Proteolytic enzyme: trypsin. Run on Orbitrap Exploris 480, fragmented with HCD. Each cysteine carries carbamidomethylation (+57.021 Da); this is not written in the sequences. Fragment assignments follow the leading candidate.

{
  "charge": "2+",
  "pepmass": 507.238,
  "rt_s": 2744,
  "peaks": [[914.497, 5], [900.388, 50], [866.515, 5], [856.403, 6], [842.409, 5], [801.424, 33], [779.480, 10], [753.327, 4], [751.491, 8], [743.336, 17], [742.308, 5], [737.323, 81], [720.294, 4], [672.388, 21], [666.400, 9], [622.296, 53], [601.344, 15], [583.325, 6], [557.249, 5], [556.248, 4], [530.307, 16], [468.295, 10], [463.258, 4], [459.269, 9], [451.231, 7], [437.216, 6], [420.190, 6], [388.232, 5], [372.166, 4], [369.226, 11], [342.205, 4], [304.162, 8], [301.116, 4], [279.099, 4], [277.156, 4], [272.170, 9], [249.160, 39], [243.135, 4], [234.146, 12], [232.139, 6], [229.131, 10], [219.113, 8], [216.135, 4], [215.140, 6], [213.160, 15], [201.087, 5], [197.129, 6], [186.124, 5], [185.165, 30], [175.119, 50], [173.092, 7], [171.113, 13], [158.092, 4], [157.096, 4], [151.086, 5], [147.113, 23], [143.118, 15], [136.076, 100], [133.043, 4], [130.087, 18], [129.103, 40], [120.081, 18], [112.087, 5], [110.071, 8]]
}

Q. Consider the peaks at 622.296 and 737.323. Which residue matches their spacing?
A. Difference 115.027, in line with aspartate (D) (residue mass 115.027).

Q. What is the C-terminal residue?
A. Arginine (R).

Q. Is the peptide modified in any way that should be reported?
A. No, nothing to report.

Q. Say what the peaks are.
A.
112.09  R-NH3 immonium
120.08  F immonium
136.08  Y immonium
158.09  y1-NH3
175.12  y1
249.16  a2
277.16  b2
279.10  YD internal
301.12  DGQ internal
420.19  y3-NH3
437.22  y3
622.30  y5
720.29  y6-NH3
737.32  y6
900.39  y7

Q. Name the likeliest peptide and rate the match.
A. IYDGQFDR
Probability correct: 0.99
Likely also present: VLEAAAAAAAR, 2+, precursor 507.29. Ions: b2 213.16, b3 342.21, y4 388.23, y5 459.27, y6 530.31, y7 601.34, y9 801.42